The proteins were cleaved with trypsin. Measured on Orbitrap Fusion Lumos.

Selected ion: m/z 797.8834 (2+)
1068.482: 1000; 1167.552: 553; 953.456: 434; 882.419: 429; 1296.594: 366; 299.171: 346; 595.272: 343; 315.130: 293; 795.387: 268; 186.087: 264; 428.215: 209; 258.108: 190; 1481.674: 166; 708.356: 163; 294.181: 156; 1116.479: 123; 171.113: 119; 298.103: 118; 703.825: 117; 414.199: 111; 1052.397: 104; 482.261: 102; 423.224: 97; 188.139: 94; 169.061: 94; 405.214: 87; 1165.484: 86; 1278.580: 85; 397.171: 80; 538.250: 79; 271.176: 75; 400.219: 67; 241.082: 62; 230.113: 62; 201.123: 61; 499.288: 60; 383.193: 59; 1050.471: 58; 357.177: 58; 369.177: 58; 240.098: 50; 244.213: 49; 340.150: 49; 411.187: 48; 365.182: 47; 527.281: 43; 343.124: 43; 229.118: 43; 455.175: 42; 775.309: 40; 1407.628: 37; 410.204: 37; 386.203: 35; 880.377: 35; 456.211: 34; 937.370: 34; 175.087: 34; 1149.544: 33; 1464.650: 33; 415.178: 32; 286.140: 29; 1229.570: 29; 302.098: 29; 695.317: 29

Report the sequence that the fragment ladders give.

The precursor, m/z 797.8834 with charge state 2+, has neutral mass 1593.752 Da.

The y-ion series, read from the C-terminus, with a start of 19.018 (water plus a proton):
y2 294.181: +275.163 = maybe F + K; order not shown
y3 423.224: +129.043 = E
y4 538.250: +115.026 = D
y5 595.272: +57.022 = G
y6 708.356: +113.084 = L/I
y7 795.387: +87.031 = S
y8 882.419: +87.032 = S
y9 953.456: +71.037 = A
y10 1068.482: +115.026 = D
y11 1167.552: +99.070 = V
y12 1296.594: +129.042 = E
y14 1481.674: +185.080 = maybe A + N, or G + Q; order not shown
Gap between the last y ion and the whole peptide (MH+): 113.09 = L/I

b ions: N-terminus first, starting mass one proton (1.007):
b2 171.113: +170.106 = maybe A + V, or G + L/I; order not shown
b3 299.171: +128.058 = Q
b4 428.215: +129.044 = E
b5 527.281: +99.066 = V

Between the cleavages of b 171.113 and y 1481.674, by the precursor mass: 57.02 = G

Combined: LGQEVDASSLGDE<275.163>. These steps give only the mass of each gap. L stands for leucine or isoleucine, which have the same mass.

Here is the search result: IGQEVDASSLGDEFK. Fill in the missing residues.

FK weighs 275.163, for the gap of 275.163.
Calculated mass 1593.752 Da; observed 1593.752 Da.

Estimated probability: 99%
Fragment ions:
ion	m/z
y10+	1068.482
y11+	1167.552
y9+	953.456
y8+	882.419
y12+	1296.594
b3+	299.171
y5+	595.272
internal GQE	315.130
y7+	795.387
internal GQ	186.087
b4+	428.215
internal QE	258.108
y14+	1481.674
y6+	708.356
y2+	294.181
b2+	171.113
y13-H2O++	703.825
internal GQEV	414.199
y3+	423.224
y3-H2O+	405.214
y12-H2O+	1278.580
y4+	538.250
a3+	271.176
a4+	400.219
internal QE-CO	230.113
internal SL	201.123
a5+	499.288
y10-H2O+	1050.471
internal QEV	357.177
internal QE-H2O	240.098
b4-NH3+	411.187
b5+	527.281
internal EV	229.118
y13-NH3+	1407.628
b4-H2O+	410.204
y11-H2O+	1149.544
y14-NH3+	1464.650
internal VDA	286.140
internal GDE	302.098